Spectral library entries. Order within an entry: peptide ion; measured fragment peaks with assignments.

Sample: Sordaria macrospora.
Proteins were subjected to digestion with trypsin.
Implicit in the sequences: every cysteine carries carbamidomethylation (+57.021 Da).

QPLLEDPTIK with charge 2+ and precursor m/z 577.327
- 79.959/1
- 80.931/2
- 84.045/2 "immonium E-H2O"
- 84.081/6 "immonium K-NH3"
- 86.097/91 "immonium L/I"
- 126.434/1
- 126.453/2
- 126.476/2
- 129.102/9 "y1-H2O"
- 130.086/10 "y1-NH3"
- 143.471/1
- 145.929/1
- 147.113/23 "y1"
- 180.113/5
- 181.097/17 "internal PT-H2O"
- 183.150/1
- 197.014/4
- 199.108/6 "internal PT"
- 199.180/15 "internal LL-CO"
- 208.108/25 "b2-H2O"
- 209.092/21 "b2-NH3"
- 215.140/2 "internal TI"
- 227.174/5 "internal LL"
- 243.134/2 "internal LE"
- 260.197/17 "y2"
- 294.181/28 "internal PTI-H2O"
- 296.126/2 "internal DPT-H2O"
- 297.726/1
- 301.814/11
- 312.193/1 "internal PTI"
- 314.137/1 "internal DPT"
- 321.190/1 "b3-H2O"
- 322.176/7 "b3-NH3"
- 356.220/1 "internal LLE"
- 358.161/2 "internal LED"
- 361.240/4 "y3"
- 371.229/4
- 397.633/1
- 407.264/16
- 409.206/2
- 425.170/3
- 435.258/3 "b4-NH3"
- 440.286/13 "y4-H2O"
- 458.297/100 "y4"
- 538.247/3
- 563.318/3 "b5-H2O"
- 568.321/27 "precursor-H2O 2+"
- 573.325/24 "y5"
- 678.217/2
- 678.345/67 "b6-H2O"
- 684.352/8 "y6-H2O"
- 702.365/47 "y6"
- 815.452/32 "y7"
- 858.429/10
- 876.445/18 "b8-H2O"
- 928.534/25 "y8"
- 961.529/3
- 989.527/6 "b9-H2O"
Certainty: 99%

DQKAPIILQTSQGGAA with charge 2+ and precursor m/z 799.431
- 129.066/11 "internal GA"
- 129.102/50
- 133.061/12
- 136.075/9
- 141.066/8
- 155.118/8
- 161.092/18 "y2"
- 183.149/13 "internal PI-CO"
- 186.087/28 "internal QG"
- 211.144/17 "internal PI"
- 212.103/9
- 216.098/17 "a2"
- 227.066/11 "b2-NH3"
- 240.134/10
- 242.150/18 "internal LQ"
- 243.109/9 "internal QGG"
- 244.093/39 "b2"
- 269.124/10
- 275.135/15 "y4"
- 297.119/10
- 299.135/11
- 301.822/15
- 324.227/23 "internal PII"
- 337.149/10
- 372.188/24 "b3"
- 385.183/12
- 395.266/14 "internal APII"
- 401.177/15
- 403.193/26 "y5"
- 410.275/13 "internal KAPI"
- 425.215/34 "b4-H2O"
- 437.312/12 "internal PIIL"
- 440.266/9 "b8 2+"
- 443.225/100 "b4"
- 484.215/13
- 490.223/24 "y6"
- 502.226/16
- 523.359/21
- 540.276/11 "b5"
- 542.220/10
- 556.312/15
- 565.371/17 "internal PIILQ"
- 591.273/30 "y7"
- 613.251/12
- 625.364/10 "a6"
- 636.442/18
- 653.363/53 "b6"
- 666.413/8
- 701.320/19 "y8-H2O"
- 719.327/20 "y8"
- 738.453/14 "a7"
- 743.366/11
- 748.429/13 "b7-H2O"
- 764.495/11
- 766.446/67 "b7"
- 777.868/16
- 832.417/28 "y9"
- 879.530/47 "b8"
- 881.497/9
- 1007.585/31 "b9"
- 1066.576/9
- 1108.620/13
- 1137.610/9
- 1177.653/9 "b11-H2O"
Certainty: 99%

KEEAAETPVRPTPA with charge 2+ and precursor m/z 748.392
- 120.765/2
- 126.438/2
- 126.452/2
- 126.463/2
- 129.102/67
- 130.086/2
- 155.118/10
- 166.845/2
- 187.108/33 "y2"
- 195.114/3
- 198.553/5
- 201.088/5 "internal EA"
- 213.124/9
- 222.125/4
- 240.134/40 "b2-H2O"
- 241.119/5 "b2-NH3"
- 258.145/17 "b2"
- 259.094/5 "internal EE"
- 272.125/2 "internal EAA"
- 312.117/2 "internal EEA-H2O"
- 329.184/5
- 330.131/9 "internal EEA"
- 351.167/3
- 369.179/11 "b3-H2O"
- 370.163/3 "b3-NH3"
- 383.159/2
- 385.208/4 "y4"
- 387.189/16 "b3"
- 395.196/2
- 401.165/3 "internal EEAA"
- 440.211/3 "b4-H2O"
- 458.226/10 "b4"
- 501.277/4
- 511.251/4 "b5-H2O"
- 529.262/19 "b5"
- 541.309/9 "y5"
- 655.346/3 "b12 2+"
- 658.307/18 "b6"
- 726.384/4
- 737.432/95 "y7"
- 741.343/8 "b7-H2O"
- 759.353/21 "b7"
- 794.454/14
- 838.480/80 "y8"
- 949.520/6 "y9-H2O"
- 967.521/79 "y9"
- 1038.560/87 "y10"
- 1109.596/71 "y11"
- 1111.568/9 "b10"
- 1194.609/3
- 1220.625/11 "y12-H2O"
- 1238.638/100 "y12"
- 1239.591/4
- 1291.659/3 "b12-H2O"
- 1309.671/5 "b12"
- 1349.668/4 "y13-H2O"
- 1367.679/60 "y13"
- 1370.362/3
- 1477.761/19
Certainty: 99%

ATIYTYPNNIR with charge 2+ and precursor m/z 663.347
- 100.076/1
- 120.081/1
- 136.076/18 "immonium Y"
- 145.097/7 "a2"
- 155.081/5 "b2-H2O"
- 173.092/12 "b2"
- 175.119/5 "y1"
- 187.144/6 "internal TI-CO"
- 196.606/4
- 212.105/1 "internal PN"
- 215.139/3 "internal TI"
- 237.123/4 "internal YT-CO"
- 240.171/4
- 247.107/5 "internal YT-H2O"
- 249.160/11 "internal IY-CO"
- 265.119/8 "internal YT"
- 268.165/45 "b3-H2O"
- 277.155/5 "internal IY"
- 286.177/6 "b3"
- 288.200/2 "y2"
- 291.134/1
- 307.175/3 "y5 2+"
- 318.144/3
- 326.145/2 "internal PNN"
- 336.154/2
- 351.204/2
- 360.191/5 "internal TIY-H2O"
- 369.212/2
- 378.202/4 "internal TIY"
- 388.705/3 "y6 2+"
- 401.181/4
- 404.220/2
- 410.173/2
- 419.193/5
- 421.243/4
- 437.203/1
- 439.229/4 "y7 2+"
- 443.231/1
- 499.263/1 "y4-NH3"
- 511.757/2 "y8-H2O 2+"
- 514.265/5
- 516.290/2 "y4"
- 532.275/4 "b5-H2O"
- 550.289/1 "b5"
- 564.245/1
- 568.309/2
- 579.291/1
- 596.314/7 "y5-NH3"
- 613.342/100 "y5"
- 677.320/1
- 695.340/1 "b6-H2O"
- 759.380/2 "y6-NH3"
- 776.406/56 "y6"
- 833.424/2
- 859.434/2
- 877.452/100 "y7"
- 887.436/2
- 893.487/1
- 1022.510/10 "y8-H2O"
- 1023.488/2 "y8-NH3"
- 1040.516/90 "y8"
- 1041.502/2
- 1135.553/1
- 1153.601/10 "y9"
Certainty: 99%